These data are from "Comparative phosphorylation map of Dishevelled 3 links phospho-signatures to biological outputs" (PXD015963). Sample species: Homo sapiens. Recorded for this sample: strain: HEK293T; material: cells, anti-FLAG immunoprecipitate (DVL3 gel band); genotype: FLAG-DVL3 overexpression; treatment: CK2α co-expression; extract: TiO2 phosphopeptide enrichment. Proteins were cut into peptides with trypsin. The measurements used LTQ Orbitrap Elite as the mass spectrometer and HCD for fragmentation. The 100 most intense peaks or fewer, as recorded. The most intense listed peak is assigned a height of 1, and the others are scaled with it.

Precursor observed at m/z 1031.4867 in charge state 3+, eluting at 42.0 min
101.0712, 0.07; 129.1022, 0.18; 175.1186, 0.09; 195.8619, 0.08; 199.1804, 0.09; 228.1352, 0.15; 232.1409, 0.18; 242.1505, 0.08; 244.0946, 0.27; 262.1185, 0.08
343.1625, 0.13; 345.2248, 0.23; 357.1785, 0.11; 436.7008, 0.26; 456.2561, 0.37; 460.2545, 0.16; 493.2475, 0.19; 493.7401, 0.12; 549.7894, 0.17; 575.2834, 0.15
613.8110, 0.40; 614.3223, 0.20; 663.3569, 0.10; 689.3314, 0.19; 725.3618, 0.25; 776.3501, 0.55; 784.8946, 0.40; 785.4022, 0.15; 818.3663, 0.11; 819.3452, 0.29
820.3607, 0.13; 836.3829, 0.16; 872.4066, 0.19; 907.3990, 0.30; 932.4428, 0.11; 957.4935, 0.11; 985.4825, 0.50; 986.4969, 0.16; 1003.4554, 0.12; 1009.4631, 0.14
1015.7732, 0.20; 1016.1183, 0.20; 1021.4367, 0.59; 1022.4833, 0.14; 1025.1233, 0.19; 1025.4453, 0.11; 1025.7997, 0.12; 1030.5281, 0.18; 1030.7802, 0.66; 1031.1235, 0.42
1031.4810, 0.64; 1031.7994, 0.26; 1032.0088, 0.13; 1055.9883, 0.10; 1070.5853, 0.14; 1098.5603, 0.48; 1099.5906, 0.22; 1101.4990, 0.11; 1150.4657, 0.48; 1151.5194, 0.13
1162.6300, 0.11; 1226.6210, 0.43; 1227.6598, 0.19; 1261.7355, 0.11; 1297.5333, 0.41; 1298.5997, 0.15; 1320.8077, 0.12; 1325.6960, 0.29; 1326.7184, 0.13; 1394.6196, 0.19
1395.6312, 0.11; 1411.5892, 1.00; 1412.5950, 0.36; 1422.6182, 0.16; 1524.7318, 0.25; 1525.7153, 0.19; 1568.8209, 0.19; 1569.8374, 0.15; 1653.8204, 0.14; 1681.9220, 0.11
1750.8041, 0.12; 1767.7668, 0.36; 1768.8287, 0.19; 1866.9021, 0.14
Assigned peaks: [(175.1186, "y1 +R"), (345.2248, "y3 +AV"), (460.2545, "y4 +D"), (575.2834, "y5 +D"), (689.3314, "y6 +N"), (776.3501, "y7 +S"), (907.3990, "y8 +M"), (1021.4367, "y9 +N"), (1150.4657, "y10 +E"), (1297.5333, "y11 +F"), (1411.5892, "y12 +N"), (1767.7668, "y15 +NEI"), (456.2561, "b4"), (725.3618, "b7 +PGD"), (872.4066, "b8 +M(+15.99)"), (436.7008, "b8++"), (985.4825, "b9 +L"), (493.2475, "b9++"), (1098.5603, "b10 +L"), (549.7894, "b10++"), (1226.6210, "b11 +Q"), (613.8110, "b11++"), (1325.6960, "b12 +V"), (663.3569, "b12++"), (784.8946, "b14++ +NE"), (818.3663, "y14-H2O++"), (1162.6300, "b11-CH4SO"), (1025.7997, "prec-NH3+++"), (228.1352, "int(QV)"), (242.1505, "int(LQ)"), (244.0946, "int(NE)"), (262.1185, "int(NF)"), (343.1625, "int(VNE)"), (357.1785, "int(NEI)"), (101.0712, "imm(Q)"), (785.4022, "b14++ M+1"), (1412.5950, "y12 M+1")]
Match: GRIEPGDM(+15.99)LLQVNEINFENMSNDDAVR
Reliability: confident
Modifications: oxidation on M8; Elemental formula: C128H206N38O47S2; Calculated mass: 3091.4339 Da; Bond coverage: 19 of 26; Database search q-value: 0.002; Peptide ends: one end was not made by the enzyme; Order not shown by the fragments: G1-E4, P5-D7, N13-E14, A25-V26